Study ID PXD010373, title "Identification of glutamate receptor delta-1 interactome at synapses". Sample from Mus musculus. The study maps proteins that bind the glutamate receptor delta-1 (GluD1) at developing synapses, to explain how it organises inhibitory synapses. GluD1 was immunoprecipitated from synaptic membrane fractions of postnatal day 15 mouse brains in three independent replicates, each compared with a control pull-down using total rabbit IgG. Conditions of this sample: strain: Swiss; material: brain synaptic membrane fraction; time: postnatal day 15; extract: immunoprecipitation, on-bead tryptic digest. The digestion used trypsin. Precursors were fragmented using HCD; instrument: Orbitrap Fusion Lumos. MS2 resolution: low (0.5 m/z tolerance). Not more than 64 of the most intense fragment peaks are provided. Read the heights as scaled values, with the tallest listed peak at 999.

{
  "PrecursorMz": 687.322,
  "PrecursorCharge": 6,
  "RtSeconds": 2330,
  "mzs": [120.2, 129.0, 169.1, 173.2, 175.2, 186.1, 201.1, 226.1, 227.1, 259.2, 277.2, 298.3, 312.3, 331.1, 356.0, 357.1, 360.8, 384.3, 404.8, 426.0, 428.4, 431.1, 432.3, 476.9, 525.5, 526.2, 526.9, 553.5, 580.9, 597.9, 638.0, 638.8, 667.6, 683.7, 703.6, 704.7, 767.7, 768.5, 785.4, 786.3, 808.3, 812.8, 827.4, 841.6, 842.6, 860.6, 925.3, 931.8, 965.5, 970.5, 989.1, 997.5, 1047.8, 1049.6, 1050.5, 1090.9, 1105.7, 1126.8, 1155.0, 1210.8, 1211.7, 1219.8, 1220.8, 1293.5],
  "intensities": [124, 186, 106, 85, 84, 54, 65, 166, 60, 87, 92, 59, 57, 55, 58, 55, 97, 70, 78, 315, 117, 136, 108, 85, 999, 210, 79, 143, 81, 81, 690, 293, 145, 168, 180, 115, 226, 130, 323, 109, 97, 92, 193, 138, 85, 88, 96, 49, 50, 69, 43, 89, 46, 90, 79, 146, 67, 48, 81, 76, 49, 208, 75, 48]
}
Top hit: GSGEKPASAPVDDTESLHSQGEEEFEMPQPPHGHVLHR, 90%
Modified residues: none
Elemental formula: C175H264N52O62S
Fragment matches: 175.2 is y1 | 312.3 is y2 | 428.4 is y7 2+ | 476.9 is y8 2+ | 1049.6 is y9 | 525.5 is y9 2+ | 638.0 is y11 2+ | 703.6 is y12 2+ | 841.6 is y14 2+ | 331.1 is b4 | 785.4 is b9 | 997.5 is b20 2+ | 1090.9 is b22 2+ | 1155.0 is b23 2+ | 1219.8 is b24 2+ | 1293.5 is b25 2+ | 1210.8 is b24-H2O 2+ | 120.2 is Imm-F | 786.3 is b9 isotope